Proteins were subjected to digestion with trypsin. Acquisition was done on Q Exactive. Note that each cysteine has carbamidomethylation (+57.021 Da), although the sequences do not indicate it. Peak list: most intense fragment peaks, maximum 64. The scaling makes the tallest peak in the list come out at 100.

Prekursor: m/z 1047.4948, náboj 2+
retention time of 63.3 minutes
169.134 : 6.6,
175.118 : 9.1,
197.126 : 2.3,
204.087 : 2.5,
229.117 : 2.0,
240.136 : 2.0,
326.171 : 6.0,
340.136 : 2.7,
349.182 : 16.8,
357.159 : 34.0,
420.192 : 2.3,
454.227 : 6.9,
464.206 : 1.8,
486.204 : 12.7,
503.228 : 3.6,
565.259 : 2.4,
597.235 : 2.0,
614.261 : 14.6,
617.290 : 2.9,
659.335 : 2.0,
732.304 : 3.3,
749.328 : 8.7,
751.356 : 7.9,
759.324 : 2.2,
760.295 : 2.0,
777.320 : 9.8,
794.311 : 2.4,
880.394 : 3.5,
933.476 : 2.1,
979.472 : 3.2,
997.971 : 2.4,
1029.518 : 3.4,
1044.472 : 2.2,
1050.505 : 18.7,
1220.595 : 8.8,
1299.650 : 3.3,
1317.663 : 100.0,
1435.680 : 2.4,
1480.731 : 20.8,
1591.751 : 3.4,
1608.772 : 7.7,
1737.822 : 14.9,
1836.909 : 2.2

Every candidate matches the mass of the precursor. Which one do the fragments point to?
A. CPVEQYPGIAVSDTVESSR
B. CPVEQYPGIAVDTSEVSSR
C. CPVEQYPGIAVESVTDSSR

Answer: C
b and y ions matched in the spectrum: 17 for A, 17 for B and 20 for C.

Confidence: 99%
Annotated peaks: 169.134 -> int PV-CO | 175.118 -> y1 | 197.126 -> int PV | 229.117 -> int VE | 326.171 -> int PVE | 349.182 -> y3 | 357.159 -> b3 | 454.227 -> int PVEQ | 464.206 -> y4 | 486.204 -> b4 | 565.259 -> y5 | 597.235 -> b5-NH3 | 614.261 -> b5 | 617.290 -> int PVEQY | 659.335 -> y13++ | 749.328 -> a6 | 751.356 -> y7 | 759.324 -> b6-H2O | 760.295 -> b6-NH3 | 777.320 -> b6 | 880.394 -> y8 | 979.472 -> y9 | 1044.472 -> b9 | 1050.505 -> y10 | 1220.595 -> y12 | 1299.650 -> y13-H2O | 1317.663 -> y13 | 1480.731 -> y14 | 1591.751 -> y15-NH3 | 1608.772 -> y15 | 1737.822 -> y16 | 1836.909 -> y17